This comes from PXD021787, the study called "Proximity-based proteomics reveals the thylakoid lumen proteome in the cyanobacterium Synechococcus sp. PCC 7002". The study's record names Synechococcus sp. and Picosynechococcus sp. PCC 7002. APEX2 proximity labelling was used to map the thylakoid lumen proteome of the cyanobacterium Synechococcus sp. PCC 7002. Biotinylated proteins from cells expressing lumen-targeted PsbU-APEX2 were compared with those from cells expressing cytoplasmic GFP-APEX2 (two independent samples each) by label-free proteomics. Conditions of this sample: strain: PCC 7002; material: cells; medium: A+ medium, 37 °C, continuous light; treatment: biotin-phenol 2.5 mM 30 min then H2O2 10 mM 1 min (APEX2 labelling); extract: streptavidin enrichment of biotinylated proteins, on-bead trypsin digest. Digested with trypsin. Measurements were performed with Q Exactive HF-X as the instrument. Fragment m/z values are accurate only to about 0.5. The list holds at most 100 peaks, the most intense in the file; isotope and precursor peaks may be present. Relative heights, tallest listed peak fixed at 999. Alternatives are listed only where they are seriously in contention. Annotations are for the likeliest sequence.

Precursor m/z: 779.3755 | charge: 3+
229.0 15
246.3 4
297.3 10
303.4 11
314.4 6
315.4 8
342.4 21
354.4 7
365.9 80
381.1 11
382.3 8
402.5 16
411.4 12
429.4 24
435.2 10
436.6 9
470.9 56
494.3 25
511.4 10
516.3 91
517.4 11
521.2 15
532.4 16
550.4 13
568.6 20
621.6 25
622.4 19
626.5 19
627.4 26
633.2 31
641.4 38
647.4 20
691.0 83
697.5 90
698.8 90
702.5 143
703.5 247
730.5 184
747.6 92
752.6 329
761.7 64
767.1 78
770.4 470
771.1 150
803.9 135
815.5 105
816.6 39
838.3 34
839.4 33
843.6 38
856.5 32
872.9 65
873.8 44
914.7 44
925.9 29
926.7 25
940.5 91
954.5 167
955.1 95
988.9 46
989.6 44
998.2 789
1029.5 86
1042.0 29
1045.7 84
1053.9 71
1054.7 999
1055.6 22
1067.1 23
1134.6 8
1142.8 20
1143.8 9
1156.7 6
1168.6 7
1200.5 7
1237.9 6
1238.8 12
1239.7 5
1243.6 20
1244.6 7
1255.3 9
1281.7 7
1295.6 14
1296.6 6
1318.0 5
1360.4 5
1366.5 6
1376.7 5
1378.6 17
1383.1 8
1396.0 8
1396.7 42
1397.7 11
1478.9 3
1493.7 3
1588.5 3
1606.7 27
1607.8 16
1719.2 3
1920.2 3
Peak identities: 633.2 -> y6; 940.5 -> y9 +PIP; 470.9 -> y9++; 691.0 -> y13++; 925.9 -> y17++; 954.5 -> y18++ +G; 998.2 -> y19++ +S; 1054.7 -> y20++ +I; 342.4 -> b3 +DII; 429.4 -> b4 +S; 1396.7 -> b13; 698.8 -> b13++; 1067.1 -> b20++; 1045.7 -> y20-H2O++; 702.5 -> a7; 815.5 -> a8; 365.9 -> y7++ or b7++; 730.5 -> y7 or b7; 747.6 -> y14++ or b14++; 803.9 -> b15++ or y15++; 1397.7 -> b13 iso1
Proposed peptides:
1) DIISGDELISDDTPIPSDVQGK with a sodium ion in place of a proton (+21.982 Da) (unlocalised), 0.90
Protein: DNA-directed RNA polymerase subunit beta' (rpoC2, B1XHW1)
Residues: 1292-1313
Neutral mass: 2335.105 Da